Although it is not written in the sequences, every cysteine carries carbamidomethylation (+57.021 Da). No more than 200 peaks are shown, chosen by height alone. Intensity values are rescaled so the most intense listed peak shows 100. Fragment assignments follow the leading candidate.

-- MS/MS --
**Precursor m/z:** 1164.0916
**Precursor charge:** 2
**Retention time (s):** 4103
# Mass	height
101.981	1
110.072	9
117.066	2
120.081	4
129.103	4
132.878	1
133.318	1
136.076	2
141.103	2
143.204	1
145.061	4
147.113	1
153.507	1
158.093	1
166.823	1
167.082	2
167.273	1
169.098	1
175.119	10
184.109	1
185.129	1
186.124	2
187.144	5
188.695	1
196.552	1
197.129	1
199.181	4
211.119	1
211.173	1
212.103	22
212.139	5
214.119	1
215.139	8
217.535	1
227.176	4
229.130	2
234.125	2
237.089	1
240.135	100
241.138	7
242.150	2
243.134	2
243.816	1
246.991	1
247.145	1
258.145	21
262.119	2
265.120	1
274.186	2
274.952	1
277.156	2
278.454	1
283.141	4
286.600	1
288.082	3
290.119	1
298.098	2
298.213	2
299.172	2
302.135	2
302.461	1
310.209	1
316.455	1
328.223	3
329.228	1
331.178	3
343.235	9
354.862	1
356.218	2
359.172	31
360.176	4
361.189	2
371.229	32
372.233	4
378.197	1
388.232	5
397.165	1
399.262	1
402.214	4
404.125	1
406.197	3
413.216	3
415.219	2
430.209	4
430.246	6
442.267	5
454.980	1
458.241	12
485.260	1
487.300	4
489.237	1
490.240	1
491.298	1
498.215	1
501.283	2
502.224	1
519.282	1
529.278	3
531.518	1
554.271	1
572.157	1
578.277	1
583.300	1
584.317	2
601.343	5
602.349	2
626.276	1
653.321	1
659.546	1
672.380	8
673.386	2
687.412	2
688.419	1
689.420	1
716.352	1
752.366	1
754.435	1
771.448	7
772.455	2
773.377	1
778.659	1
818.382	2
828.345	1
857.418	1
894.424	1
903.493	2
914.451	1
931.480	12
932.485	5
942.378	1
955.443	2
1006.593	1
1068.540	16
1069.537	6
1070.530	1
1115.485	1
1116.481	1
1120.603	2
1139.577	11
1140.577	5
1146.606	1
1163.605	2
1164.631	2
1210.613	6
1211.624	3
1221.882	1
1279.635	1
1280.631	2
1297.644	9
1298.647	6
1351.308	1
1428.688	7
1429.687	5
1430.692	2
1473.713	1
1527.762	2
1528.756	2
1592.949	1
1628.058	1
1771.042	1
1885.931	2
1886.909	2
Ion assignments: y1 +R = 175.119 | y2 +V = 274.186 | y3 +N = 388.232 | y4 +V = 487.300 | y5 +N = 601.343 | y6 +A = 672.380 | y7 +V = 771.448 | y8 +C = 931.480 | y9 +H = 1068.540 | y10 +A = 1139.577 | y11 +A = 1210.613 | y12 +S = 1297.644 | y13 +M = 1428.688 | y14 +V = 1527.762 | y17 +PNF = 1885.931 | b1 +(+43.01)-T = 145.061 | b2 +L = 258.145 | b3 +I = 371.229 | b4 +A = 442.267 | y1-NH3 = 158.093 | y5-NH3 = 584.317 | y8-NH3 = 914.451 | y12-H2O = 1279.635 | b2-H2O = 240.135 | a1 = 117.066 | a3 = 343.235 | int. AP-CO = 141.103 | int. AP = 169.098 | int. PN-CO = 184.109 | int. IA = 185.129 | int. NV-CO = 186.124 | int. LI-CO = 199.181 | int. PN = 212.103 | int. NV = 214.119 | int. LI = 227.176 | int. NF-CO = 234.125 | int. FV = 247.145 | int. NF = 262.119 | int. APN = 283.141 | int. MSA = 290.119 | int. HC = 298.098 | int. LIA = 298.213 | int. PNF = 359.172 | int. NFV = 361.189 | int. HCV = 397.165 | int. APNF = 430.209 | int. PNFV = 458.241 | imm(H) = 110.072 | imm(F) = 120.081 | b2-H2O iso1 = 241.138 | int. PNF iso1 = 360.176 | b3 iso1 = 372.233 | y5 iso1 = 602.349 | y6 iso1 = 673.386 | y7 iso1 = 772.455 | y8 iso1 = 932.485 | y9 iso1 = 1069.537 | y10 iso1 = 1140.577 | y11 iso1 = 1211.624 | y12-H2O iso1 = 1280.631 | y12 iso1 = 1298.647 | y13 iso1 = 1429.687 | y13 iso2 = 1430.692 | y14 iso1 = 1528.756
Likeliest peptide: (+43.01)-TLIAPNFVMSAAHCVANVNVR (confidence 99%)
Precursor mass error: +0.5 ppm
Intensity explained: 74%
Protein: Neutrophil elastase (ELANE, P08246)
Residues: 58-78
Taxon: Homo sapiens
Precursor neutral mass: 2326.169 Da
Residues the ladder does not order: P5-F7

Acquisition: Sample: Homo sapiens. Recorded for this sample: clinical group: histologically normal; time: adult; material: monocytes; extract: basic reversed-phase peptide fractionation; method: basic reversed-phase fractionation, LTQ Orbitrap Velos; fraction: 03. Peptides were fragmented with HCD.